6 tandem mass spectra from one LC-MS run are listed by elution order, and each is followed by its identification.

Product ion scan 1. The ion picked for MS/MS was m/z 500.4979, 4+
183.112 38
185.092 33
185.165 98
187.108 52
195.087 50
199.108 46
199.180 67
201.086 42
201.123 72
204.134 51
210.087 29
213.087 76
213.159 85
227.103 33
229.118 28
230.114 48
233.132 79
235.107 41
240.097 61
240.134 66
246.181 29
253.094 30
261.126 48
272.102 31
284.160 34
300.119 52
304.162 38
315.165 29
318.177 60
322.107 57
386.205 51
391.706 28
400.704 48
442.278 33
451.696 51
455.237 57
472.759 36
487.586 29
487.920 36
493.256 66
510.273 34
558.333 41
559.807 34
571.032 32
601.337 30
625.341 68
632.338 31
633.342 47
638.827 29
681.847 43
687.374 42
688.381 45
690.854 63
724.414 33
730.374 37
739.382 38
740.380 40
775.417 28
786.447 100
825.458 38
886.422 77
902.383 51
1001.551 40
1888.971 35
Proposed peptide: SSM(+15.99)ISPDFVGHTVAVHNGK (99%)
Annotated peaks: [(187.108, "y2-NH3"), (204.134, "y2"), (300.119, "internal-SPD"), (318.177, "y3"), (322.107, "b3"), (455.237, "y4"), (472.759, "y9-H2O 2+"), (493.256, "y14 3+"), (510.273, "y10 2+"), (559.807, "y11 2+"), (625.341, "y6"), (633.342, "y12 2+"), (681.847, "y13-H2O 2+"), (690.854, "y13 2+"), (724.414, "y7"), (730.374, "y14-H2O 2+"), (739.382, "y14 2+"), (825.458, "y8")]

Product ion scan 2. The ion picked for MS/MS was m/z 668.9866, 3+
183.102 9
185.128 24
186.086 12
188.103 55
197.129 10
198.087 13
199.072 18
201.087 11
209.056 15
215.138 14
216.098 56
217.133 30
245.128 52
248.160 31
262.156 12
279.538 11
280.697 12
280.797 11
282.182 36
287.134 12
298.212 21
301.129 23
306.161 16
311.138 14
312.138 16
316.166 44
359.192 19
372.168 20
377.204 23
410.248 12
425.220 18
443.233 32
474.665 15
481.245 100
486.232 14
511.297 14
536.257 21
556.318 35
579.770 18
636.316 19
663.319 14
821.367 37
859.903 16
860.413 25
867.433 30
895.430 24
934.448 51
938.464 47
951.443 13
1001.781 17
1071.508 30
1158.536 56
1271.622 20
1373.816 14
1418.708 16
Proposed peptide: NTANWFISHLNNTDETK (99%)
Annotated peaks: [(186.086, "internal-AN"), (188.103, "a2"), (198.087, "b2-H2O"), (199.072, "b2-NH3"), (216.098, "b2"), (248.160, "y2"), (287.134, "b3"), (301.129, "internal-NW"), (359.192, "y3-H2O"), (372.168, "internal-ANW"), (377.204, "y3"), (536.257, "b9 2+"), (579.770, "y10 2+"), (636.316, "y11 2+"), (663.319, "precursor-NH3 3+"), (821.367, "y7"), (859.903, "y14 2+"), (895.430, "y15 2+"), (934.448, "b8"), (1071.508, "b9"), (1158.536, "y10"), (1271.622, "y11"), (1418.708, "y12")]

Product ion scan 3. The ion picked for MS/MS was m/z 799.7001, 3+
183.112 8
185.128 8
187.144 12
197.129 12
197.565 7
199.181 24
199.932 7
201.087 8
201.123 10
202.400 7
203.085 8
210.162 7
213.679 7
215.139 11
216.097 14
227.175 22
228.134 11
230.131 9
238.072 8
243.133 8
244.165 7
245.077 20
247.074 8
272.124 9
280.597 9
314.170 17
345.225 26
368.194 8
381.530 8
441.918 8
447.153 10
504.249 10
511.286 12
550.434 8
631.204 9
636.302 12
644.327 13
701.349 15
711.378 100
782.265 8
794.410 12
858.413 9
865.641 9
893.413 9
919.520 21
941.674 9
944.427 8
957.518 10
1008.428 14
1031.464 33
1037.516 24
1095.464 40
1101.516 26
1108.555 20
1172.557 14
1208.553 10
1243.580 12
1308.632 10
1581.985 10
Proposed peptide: LTNTVDVMDEAISDQEDQM(+15.99)VK (90%)
Annotated peaks: [(187.144, "a2"), (197.129, "b2-H2O"), (215.139, "b2"), (504.249, "y4-NH3"), (511.286, "b5-H2O"), (636.302, "y5"), (644.327, "b6"), (701.349, "y6-CH4SO"), (893.413, "y7"), (944.427, "y8-CH4SO"), (1008.428, "y8"), (1031.464, "y9-CH4SO"), (1095.464, "y9"), (1208.553, "y10")]
Likely co-fragmented peptide: LLEAAGWM(+15.99)PGPDGIR, 2+, precursor 799.90. Ions: b2 227.175, y3 345.225, y7 711.378, y8 858.413, y10 1101.516, y11 1172.557

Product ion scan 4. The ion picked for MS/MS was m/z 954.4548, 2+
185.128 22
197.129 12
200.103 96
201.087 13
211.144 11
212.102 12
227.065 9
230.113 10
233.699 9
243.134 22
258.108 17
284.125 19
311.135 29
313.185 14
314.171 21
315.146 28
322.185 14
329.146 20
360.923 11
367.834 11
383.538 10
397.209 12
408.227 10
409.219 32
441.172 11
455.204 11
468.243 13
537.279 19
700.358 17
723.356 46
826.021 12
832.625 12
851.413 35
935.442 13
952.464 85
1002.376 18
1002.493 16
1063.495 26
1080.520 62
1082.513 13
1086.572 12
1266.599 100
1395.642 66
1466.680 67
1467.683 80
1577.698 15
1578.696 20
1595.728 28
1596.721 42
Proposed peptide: GAALEAEWQTQWQSFR (99%)
Annotated peaks: [(185.128, "internal-AL"), (200.103, "b3"), (201.087, "internal-EA"), (212.102, "internal-QT-H2O"), (230.113, "internal-QT"), (243.134, "internal-LE"), (313.185, "b4"), (314.171, "internal-ALE"), (315.146, "internal-WQ"), (322.185, "y2"), (409.219, "y3"), (537.279, "y4"), (723.356, "y5"), (851.413, "y6"), (935.442, "y7-NH3"), (952.464, "y7"), (1063.495, "y8-NH3"), (1080.520, "y8"), (1266.599, "y9"), (1395.642, "y10"), (1466.680, "y11"), (1467.683, "y11 iso1"), (1577.698, "y12-H2O"), (1578.696, "y12-NH3"), (1595.728, "y12"), (1596.721, "y12 iso1")]

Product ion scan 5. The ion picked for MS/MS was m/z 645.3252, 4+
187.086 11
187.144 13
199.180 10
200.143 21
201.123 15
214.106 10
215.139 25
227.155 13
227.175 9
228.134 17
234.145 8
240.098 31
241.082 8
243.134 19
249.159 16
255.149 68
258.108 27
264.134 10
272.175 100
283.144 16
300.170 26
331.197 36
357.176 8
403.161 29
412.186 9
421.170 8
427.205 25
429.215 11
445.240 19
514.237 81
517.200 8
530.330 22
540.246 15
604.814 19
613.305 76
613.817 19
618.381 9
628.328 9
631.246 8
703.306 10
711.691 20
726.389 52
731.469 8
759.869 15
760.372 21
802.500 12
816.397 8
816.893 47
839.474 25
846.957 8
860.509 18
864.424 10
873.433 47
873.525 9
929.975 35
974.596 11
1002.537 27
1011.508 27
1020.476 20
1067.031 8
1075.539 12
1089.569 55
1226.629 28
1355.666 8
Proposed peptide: WLEQYLLNYEHSYLIVSHDR (99%)
Annotated peaks: [(199.180, "internal-LL-CO"), (214.106, "y3 2+"), (215.139, "internal-LE-CO"), (227.175, "internal-LL"), (228.134, "internal-LN"), (240.098, "internal-EQ-H2O"), (243.134, "internal-LE"), (258.108, "internal-EQ"), (272.175, "a2"), (300.170, "b2"), (403.161, "internal-EQY-H2O"), (421.170, "internal-EQY"), (427.205, "y3"), (429.215, "b3"), (514.237, "y4"), (517.200, "internal-YEHS"), (540.246, "b4-NH3"), (604.814, "y10-H2O 2+"), (613.305, "y5"), (613.817, "y10 2+"), (703.306, "b5-NH3"), (726.389, "y6"), (759.869, "y12 2+"), (760.372, "y18 3+"), (816.397, "b6-NH3"), (816.893, "y13 2+"), (839.474, "y7"), (864.424, "y14-H2O 2+"), (873.433, "y14 2+"), (929.975, "y15 2+"), (1002.537, "y8"), (1011.508, "y16 2+"), (1067.031, "y17-NH3 2+"), (1075.539, "y17 2+"), (1089.569, "y9"), (1226.629, "y10"), (1355.666, "y11")]

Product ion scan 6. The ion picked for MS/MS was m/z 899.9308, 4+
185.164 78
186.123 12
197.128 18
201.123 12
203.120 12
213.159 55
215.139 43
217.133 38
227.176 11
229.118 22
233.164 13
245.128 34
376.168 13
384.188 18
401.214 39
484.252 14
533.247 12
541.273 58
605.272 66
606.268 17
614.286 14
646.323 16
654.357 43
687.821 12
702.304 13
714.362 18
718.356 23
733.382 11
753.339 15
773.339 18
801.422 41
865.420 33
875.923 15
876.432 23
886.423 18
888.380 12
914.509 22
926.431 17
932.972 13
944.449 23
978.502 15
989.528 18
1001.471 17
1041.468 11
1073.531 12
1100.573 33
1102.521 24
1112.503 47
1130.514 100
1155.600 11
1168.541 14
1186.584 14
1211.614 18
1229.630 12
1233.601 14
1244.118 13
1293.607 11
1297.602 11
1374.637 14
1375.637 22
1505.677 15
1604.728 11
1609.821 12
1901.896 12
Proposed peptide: EIGFREPDGEPFMVELTGDGKQDALFLGM(+15.99)PER (90%)
Annotated peaks: [(215.139, "a2"), (376.168, "internal-PFM"), (384.188, "y3-NH3"), (401.214, "y3"), (484.252, "y4-CH4SO"), (541.273, "y5-CH4SO"), (605.272, "y5"), (614.286, "b11 2+"), (654.357, "y6-CH4SO"), (687.821, "b12 2+"), (714.362, "b6-H2O"), (718.356, "y6"), (753.339, "b13 2+"), (801.422, "y7-CH4SO"), (865.420, "y7"), (875.923, "y16 2+"), (876.432, "y16 2+ iso1"), (914.509, "y8-CH4SO"), (926.431, "b8-H2O"), (944.449, "b8"), (978.502, "y8"), (1001.471, "b9"), (1100.573, "y10-CH4SO"), (1102.521, "a10"), (1112.503, "b10-H2O"), (1130.514, "b10"), (1374.637, "b12"), (1375.637, "y25-H2O 2+"), (1505.677, "b13")]

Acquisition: The sample analysed here came from Chlorobaculum tepidum TLS. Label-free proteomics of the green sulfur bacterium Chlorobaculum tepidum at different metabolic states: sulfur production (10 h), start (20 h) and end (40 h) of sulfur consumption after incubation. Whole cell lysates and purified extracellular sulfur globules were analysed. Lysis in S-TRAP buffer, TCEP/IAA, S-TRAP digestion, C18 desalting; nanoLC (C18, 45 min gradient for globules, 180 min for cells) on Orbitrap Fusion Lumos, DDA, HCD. Sample details: material: whole cell lysate; time: 20 hours post incubation. Digestion protease: trypsin. MS2 fragmentation method: HCD.